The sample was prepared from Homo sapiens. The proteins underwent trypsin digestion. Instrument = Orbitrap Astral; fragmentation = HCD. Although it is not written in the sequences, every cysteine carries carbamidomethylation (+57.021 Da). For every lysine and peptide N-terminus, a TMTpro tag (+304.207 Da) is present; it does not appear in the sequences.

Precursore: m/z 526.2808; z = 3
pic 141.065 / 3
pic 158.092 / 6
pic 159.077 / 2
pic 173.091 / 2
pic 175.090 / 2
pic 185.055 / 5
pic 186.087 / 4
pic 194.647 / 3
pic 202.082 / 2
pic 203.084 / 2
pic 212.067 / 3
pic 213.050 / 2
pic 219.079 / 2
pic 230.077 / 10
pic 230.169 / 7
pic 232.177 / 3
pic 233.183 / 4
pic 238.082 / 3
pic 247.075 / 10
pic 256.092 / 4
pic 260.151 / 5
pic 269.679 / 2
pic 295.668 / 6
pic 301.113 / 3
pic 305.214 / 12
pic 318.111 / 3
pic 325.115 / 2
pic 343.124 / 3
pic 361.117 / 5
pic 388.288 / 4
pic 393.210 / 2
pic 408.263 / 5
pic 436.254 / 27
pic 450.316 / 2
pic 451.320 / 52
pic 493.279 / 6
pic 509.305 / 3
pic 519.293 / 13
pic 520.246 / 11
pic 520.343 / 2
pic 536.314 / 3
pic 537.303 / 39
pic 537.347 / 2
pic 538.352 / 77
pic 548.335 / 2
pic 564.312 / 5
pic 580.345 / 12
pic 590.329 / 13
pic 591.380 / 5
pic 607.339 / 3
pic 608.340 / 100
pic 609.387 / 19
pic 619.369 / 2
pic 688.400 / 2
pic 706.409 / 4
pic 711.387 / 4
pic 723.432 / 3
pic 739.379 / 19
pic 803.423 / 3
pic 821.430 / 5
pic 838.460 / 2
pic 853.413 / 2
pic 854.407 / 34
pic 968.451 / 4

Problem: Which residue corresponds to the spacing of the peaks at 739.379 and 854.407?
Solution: With a residue mass of 115.027, aspartate (D) matches the gap of 115.028.

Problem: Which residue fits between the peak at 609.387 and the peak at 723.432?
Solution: Peak-to-peak difference 114.045; matches asparagine (N), residue mass 114.043.

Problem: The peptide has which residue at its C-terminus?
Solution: Lysine [K].

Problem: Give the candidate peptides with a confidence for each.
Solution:
* MTAMDNASK, 99%

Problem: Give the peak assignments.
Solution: {"internal AS-H2O": 141.065, "internal NA-CO": 158.092, "internal AS": 159.077, "internal TA": 173.091, "internal AM-CO": 175.090, "internal NA": 186.087, "internal DN-CO": 202.082, "internal AM": 203.084, "internal MD-CO": 219.079, "internal DN": 230.077, "internal MD": 247.075, "y2 2+": 269.679, "internal DNA": 301.113, "cleaved tag": 305.214, "internal AMD": 318.111, "internal MDN": 361.117, "a1": 408.263, "b1": 436.254, "y1": 451.320, "a2": 509.305, "b2-H2O": 519.293, "y2-H2O": 520.343, "b2": 537.303, "y2": 538.352, "a3": 580.345, "b3-H2O": 590.329, "y3-H2O": 591.380, "b3": 608.340, "y3": 609.387, "y4-NH3": 706.409, "a4": 711.387, "y4": 723.432, "b4": 739.379, "y5-NH3": 821.430, "y5": 838.460, "b5": 854.407, "b6": 968.451}

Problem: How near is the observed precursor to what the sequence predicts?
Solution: The error is -2.5 ppm relative to the theoretical m/z of 526.2821.

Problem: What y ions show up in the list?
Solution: y1, y2, y3, y4 and y5.